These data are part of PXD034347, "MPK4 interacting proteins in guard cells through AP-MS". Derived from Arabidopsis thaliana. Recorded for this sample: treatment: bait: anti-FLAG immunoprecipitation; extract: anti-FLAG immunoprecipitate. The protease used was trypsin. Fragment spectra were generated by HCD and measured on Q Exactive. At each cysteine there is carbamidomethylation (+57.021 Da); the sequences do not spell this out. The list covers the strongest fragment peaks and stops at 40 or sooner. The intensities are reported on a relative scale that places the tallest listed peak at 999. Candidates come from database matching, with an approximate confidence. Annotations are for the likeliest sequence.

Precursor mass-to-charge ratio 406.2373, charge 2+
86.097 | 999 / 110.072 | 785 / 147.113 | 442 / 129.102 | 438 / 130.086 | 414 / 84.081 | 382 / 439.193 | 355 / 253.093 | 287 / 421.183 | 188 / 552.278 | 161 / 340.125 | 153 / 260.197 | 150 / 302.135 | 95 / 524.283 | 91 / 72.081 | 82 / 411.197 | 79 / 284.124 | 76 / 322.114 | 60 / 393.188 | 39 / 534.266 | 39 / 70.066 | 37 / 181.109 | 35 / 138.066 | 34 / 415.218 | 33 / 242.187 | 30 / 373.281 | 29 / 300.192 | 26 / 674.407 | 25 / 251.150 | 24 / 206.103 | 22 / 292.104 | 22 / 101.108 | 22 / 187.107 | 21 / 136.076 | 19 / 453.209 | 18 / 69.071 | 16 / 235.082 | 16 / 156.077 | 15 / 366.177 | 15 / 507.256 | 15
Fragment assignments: 147.113 (y1+ +K) | 260.197 (y2+ +L) | 373.281 (y3+ +I) | 674.407 (y6+ +DVS) | 253.093 (b2+ +HD) | 439.193 (b4+ +VS) | 552.278 (b5+ +I) | 129.102 (y1-H2O+) | 130.086 (y1-NH3+) | 242.187 (y2-H2O+) | 235.082 (b2-H2O+) | 421.183 (b4-H2O+) | 534.266 (b5-H2O+) | 411.197 (a4+) | 524.283 (a5+) | 187.107 (int(VS)) | 284.124 (int(DVS-H2O)) | 300.192 (int(VSI)) | 302.135 (int(DVS)) | 415.218 (int(DVSI)) | 72.081 (Imm-V) | 84.081 (Imm-K-NH3) | 86.097 (Imm-L/I) | 101.108 (Imm-K) | 110.072 (Imm-H)
Candidate peptides:
1. HDVSILK (prob. 0.85)
2. HDSVILK (prob. 0.15)
The order of two neighbouring residues is in doubt.
Modified residues: none; Formula: C36H62N10O11; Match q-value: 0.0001; Residues the ladder does not order: V3-S4